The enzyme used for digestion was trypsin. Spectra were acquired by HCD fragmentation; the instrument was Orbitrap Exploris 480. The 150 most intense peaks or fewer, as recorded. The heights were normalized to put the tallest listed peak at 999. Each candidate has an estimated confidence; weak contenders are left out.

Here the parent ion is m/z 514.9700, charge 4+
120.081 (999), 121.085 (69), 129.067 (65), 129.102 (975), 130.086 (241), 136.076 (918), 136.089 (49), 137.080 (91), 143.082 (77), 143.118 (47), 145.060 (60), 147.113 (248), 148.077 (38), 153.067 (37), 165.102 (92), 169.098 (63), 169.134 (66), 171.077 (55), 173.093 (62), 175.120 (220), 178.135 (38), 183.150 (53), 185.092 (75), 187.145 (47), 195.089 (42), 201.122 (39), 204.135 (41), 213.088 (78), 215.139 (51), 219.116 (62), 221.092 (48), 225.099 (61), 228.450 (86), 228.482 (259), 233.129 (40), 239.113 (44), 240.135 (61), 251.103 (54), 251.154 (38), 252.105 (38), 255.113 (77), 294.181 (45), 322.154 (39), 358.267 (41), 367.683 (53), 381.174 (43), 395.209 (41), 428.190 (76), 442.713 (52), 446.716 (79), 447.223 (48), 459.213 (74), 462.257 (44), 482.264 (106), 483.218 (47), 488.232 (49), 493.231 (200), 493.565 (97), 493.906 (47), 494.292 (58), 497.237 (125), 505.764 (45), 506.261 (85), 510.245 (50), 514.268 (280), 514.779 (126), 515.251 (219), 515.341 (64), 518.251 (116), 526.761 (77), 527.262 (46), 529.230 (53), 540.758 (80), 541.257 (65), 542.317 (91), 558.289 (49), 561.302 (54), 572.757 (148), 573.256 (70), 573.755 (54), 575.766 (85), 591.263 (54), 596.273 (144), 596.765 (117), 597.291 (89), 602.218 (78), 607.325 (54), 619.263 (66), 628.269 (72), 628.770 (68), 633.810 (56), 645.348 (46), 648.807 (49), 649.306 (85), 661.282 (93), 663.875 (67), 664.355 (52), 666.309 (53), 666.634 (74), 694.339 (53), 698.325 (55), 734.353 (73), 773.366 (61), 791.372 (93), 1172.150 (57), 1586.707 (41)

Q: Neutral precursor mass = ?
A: A neutral mass of 2055.851 Da follows from (m/z − 1.00728) × 4.

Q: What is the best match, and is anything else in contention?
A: YGDGGSTFQSTTGHCVHM[Oxidation]R
Match confidence: 0.99
Next best: none close

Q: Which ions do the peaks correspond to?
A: y1 175.120; y2 322.154; y3 459.213; y4 558.289; y5 661.282; y7++ 428.190; y9++ 529.230; y10++ 572.757; b2 221.092; y2-NH3++ 153.067; y5-CH4SO 597.291; y6-CH4SO 734.353; y7-CH4SO 791.372; y9-CH4SO++ 497.237; y11-NH3++ 628.269; imm(F) 120.081; imm(Y) 136.076; imm(F) iso1 121.085; imm(Y) iso1 137.080; y10++ iso1 573.256; y10++ iso2 573.755; y11-NH3++ iso1 628.770

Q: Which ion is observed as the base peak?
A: Identity of m/z 120.081: imm(F) - the immonium ion of phenylalanine.

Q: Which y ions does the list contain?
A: y1, y2, y3, y4, y5, y7, y9 and y10.

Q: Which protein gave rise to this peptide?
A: Heterogeneous nuclear ribonucleoprotein H (HNRNPH1, P31943), residues 276 to 294.

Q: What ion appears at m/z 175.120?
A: The ion y1 accounts for m/z 175.120: the last residue (R), charge 1+.